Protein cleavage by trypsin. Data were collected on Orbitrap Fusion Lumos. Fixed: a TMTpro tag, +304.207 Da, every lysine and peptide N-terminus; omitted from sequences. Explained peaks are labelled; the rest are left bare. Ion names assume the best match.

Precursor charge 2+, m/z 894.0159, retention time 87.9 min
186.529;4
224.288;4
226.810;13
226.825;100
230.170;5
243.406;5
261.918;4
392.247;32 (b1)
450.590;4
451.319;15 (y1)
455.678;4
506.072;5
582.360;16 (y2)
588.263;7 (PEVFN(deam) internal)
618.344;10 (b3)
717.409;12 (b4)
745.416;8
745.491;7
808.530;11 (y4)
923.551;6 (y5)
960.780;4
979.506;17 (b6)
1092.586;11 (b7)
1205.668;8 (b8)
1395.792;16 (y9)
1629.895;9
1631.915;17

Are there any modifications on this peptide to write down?
Yes, namely deamidation on N6.

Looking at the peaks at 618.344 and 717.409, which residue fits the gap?
Measured gap 99.065 versus residue mass 99.068: a match to valine (V).

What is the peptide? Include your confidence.
SPEVFN(deam)LIMK (0.99)

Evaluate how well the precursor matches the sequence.
m/z (calc) = 894.0171; error = -1.3 ppm.